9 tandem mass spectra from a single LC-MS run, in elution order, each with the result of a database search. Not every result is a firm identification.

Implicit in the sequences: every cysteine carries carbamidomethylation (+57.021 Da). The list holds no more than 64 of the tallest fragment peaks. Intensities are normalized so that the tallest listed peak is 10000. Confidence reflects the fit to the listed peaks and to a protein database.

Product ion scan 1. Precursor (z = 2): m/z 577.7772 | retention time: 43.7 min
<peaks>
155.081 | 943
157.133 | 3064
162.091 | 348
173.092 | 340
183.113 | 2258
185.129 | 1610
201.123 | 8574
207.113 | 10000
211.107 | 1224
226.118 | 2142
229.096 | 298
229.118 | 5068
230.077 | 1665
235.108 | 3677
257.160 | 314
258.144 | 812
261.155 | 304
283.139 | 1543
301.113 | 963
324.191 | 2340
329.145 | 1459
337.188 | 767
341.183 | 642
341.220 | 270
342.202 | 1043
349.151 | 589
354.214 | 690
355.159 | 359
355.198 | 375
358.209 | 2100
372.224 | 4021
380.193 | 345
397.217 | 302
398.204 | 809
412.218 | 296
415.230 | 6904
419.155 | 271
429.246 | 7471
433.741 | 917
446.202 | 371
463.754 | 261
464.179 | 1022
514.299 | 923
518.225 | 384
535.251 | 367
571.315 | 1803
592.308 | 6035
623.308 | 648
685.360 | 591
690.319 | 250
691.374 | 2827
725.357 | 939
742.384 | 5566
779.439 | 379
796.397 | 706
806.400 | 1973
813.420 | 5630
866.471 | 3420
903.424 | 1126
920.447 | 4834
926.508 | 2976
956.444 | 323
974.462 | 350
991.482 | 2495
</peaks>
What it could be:
- YANDVYGPQK (confidence 0.99)
From protein: Succinylornithine transaminase/acetylornithine aminotransferase (aruC, O30508) | Residues the ladder does not order: P8-K10
Fragment matches: a2 at 207.11, b2 at 235.11, y2-18 at 257.16, y2-17 at 258.14, internal GPQ at 283.14, internal AND at 301.11, internal NDV at 329.15, b3 at 349.15, y3-18 at 354.21, y3-17 at 355.20, y3 at 372.22, y4-17 at 412.22, y4 at 429.25, internal YGPQ at 446.20, b4 at 464.18, y5 at 592.31, y6 at 691.37, y7 at 806.40, y8-17 at 903.42, y8 at 920.45, y9-17 at 974.46, y9 at 991.48
Probably mixed in: EVLAGNGVGPNK [z=2] - b2 at 229.12, y2 at 261.16, b3 at 342.20, y3 at 358.21, y4 at 415.23, y5 at 514.30, y7 at 685.36, y8 at 742.38, y9 at 813.42, y10 at 926.51

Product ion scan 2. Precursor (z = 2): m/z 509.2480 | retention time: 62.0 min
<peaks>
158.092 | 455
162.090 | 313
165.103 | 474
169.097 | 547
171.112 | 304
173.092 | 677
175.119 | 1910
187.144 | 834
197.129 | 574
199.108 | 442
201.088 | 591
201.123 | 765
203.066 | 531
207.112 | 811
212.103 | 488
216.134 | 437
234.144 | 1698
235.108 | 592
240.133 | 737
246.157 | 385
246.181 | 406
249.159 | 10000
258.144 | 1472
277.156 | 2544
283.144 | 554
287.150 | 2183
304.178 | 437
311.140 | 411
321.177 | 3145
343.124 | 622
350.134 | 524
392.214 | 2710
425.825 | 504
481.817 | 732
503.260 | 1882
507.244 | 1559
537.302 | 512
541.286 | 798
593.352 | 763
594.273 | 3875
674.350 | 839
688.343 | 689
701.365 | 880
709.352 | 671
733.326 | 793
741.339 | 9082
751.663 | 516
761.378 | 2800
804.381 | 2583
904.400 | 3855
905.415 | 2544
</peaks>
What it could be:
- IYFSDASSK (confidence 0.99)
From protein: Strictosidine synthase conserved region domain-containing protein (PA1293, Q9I451) | Residues the ladder does not order: S8-K9
Fragment matches: internal SD at 203.07, internal FS-28 at 207.11, y2-18 at 216.13, y2 at 234.14, internal FS at 235.11, a2 at 249.16, b2 at 277.16, internal YF-28 at 283.14, internal YF at 311.14, y3 at 321.18, internal FSD at 350.13, y4 at 392.21, y5 at 507.24, y6 at 594.27, y7 at 741.34, y8 at 904.40

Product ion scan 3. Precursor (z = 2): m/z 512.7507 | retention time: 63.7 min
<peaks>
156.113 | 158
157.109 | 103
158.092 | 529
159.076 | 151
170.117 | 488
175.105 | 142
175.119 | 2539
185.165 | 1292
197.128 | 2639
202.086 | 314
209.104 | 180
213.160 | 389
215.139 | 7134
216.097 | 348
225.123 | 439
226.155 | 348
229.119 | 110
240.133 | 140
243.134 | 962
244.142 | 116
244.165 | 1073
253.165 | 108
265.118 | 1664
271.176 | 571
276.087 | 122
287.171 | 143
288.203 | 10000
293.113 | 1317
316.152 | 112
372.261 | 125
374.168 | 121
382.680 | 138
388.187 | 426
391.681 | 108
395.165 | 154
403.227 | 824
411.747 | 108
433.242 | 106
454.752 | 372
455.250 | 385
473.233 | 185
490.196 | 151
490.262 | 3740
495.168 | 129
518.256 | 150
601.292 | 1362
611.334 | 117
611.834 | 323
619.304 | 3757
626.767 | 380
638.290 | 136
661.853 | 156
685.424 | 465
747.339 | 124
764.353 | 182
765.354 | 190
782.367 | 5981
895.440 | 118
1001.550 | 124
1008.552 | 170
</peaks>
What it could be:
- EIYESDLR (confidence 0.99)
From protein: Amidophosphoribosyltransferase (purF, Q51342) | Residues the ladder does not order: E1-I2
Fragment matches: y1-18 at 157.11, y1-17 at 158.09, y1 at 175.12, a2 at 215.14, b2-18 at 225.12, internal DL at 229.12, b2 at 243.13, internal YE-28 at 265.12, y2-17 at 271.18, y2 at 288.20, internal YE at 293.11, internal SDL at 316.15, y6-18(2+) at 382.68, b3-18 at 388.19, y3 at 403.23, y4-17 at 473.23, y4 at 490.26, internal YESD at 495.17, y5-18 at 601.29, y5 at 619.30, y6-18 at 764.35, y6 at 782.37

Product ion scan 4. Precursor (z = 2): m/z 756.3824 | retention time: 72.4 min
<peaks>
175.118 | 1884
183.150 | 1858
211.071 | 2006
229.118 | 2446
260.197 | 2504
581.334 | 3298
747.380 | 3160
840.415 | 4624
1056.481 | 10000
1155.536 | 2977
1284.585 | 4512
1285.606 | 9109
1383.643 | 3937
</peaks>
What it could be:
- KVEVSESGDSSFIK (confidence 0.99)
From protein: DNA-directed RNA polymerase subunit beta' (rpoC, Q9HWC9) | Residues the ladder does not order: S5-E6, S7-D9, S10-F12, I13-K14
Fragment matches: internal VE at 229.12, y2 at 260.20, y5 at 581.33, precursor-18(2+) at 747.38, y8 at 840.42, y10 at 1056.48, y11 at 1155.54, y12 at 1284.59, y13 at 1383.64

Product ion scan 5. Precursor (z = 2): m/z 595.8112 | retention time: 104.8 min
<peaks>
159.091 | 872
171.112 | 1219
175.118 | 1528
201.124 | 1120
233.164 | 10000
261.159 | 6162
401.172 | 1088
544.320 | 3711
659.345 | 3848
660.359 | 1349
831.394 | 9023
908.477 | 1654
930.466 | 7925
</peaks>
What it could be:
- FLVGDDGALGAR (confidence 0.90)
From protein: 3-methylmercaptopropionyl-CoA dehydrogenase (PA4199, Q9HWI2) | Residues the ladder does not order: F1-L2, G4-D5, G7-A11
Fragment matches: internal LG at 171.11, y1 at 175.12, a2 at 233.16, b2 at 261.16, y6 at 544.32, y7 at 659.35, y9 at 831.39, y10 at 930.47

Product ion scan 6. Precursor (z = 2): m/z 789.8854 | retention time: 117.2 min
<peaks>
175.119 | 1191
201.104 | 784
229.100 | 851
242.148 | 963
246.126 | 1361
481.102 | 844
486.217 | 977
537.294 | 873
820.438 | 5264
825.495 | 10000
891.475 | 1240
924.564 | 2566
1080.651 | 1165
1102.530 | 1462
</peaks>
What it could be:
- CLPMWAPSVPHQR (confidence 0.90)
From protein: 6-phosphogluconolactonase (pgl, Q9X2N2) | Residues the ladder does not order: C1-W5, P7-V9, P10-Q12
Fragment matches: y1 at 175.12, a2 at 246.13, internal PMWA at 486.22, y4 at 537.29, y7 at 820.44, y8 at 891.48

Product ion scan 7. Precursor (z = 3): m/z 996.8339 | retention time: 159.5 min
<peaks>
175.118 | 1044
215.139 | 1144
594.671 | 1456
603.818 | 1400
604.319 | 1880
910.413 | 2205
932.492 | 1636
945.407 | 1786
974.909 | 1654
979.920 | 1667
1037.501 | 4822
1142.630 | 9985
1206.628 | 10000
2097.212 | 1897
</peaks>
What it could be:
- IVGHATQSQDPSEFTLAPIGAM[Oxidation]TNLFAR (confidence 0.60)
Fragment matches: y1 at 175.12, internal TL at 215.14, y11(2+) at 603.82, y11(2+) iso1 at 604.32, y9-64 at 932.49, b10 at 1037.50, y11-64 at 1142.63, y11 at 1206.63

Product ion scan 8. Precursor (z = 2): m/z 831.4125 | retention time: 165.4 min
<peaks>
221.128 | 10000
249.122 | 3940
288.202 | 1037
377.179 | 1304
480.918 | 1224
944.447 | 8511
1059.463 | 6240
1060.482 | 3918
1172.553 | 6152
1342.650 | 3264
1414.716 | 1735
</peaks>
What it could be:
- TFAGLLDGYGYSEIR (confidence 0.99)
From protein: Histidine--tRNA ligase (hisS, Q9HXJ5) | Residues the ladder does not order: T1-F2, G8-E13, I14-R15
Fragment matches: a2 at 221.13, b2 at 249.12, y2 at 288.20, b4 at 377.18, y8 at 944.45, y9 at 1059.46, y10 at 1172.55, y12 at 1342.65

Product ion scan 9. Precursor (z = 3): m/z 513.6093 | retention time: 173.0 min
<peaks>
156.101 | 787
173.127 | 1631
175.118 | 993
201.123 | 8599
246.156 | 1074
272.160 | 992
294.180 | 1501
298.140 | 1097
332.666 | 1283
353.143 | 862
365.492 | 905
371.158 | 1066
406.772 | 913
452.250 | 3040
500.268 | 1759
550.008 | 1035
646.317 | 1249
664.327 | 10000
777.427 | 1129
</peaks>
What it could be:
- DISLAYVIPDGTFK (confidence 0.90)
From protein: Anaerobically-induced outer membrane porin OprE (oprE, G3XDA5) | Residues the ladder does not order: D1-A5, Y6-I8, P9-D10, G11-T12, F13-K14
Fragment matches: a2 at 201.12, internal SLA at 272.16, y2 at 294.18, b3-18 at 298.14, y6(2+) at 332.67, y4 at 452.25, b5 at 500.27, y6-18 at 646.32, y6 at 664.33

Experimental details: Source organism: Pseudomonas aeruginosa PAO1. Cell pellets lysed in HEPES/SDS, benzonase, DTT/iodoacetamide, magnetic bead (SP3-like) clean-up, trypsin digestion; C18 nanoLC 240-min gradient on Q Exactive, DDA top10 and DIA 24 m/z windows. Sample conditions: material: cells; medium: M9 minimal medium; time: 16 h (mid-log phase). The protease here was trypsin. The peptides were measured on Q Exactive.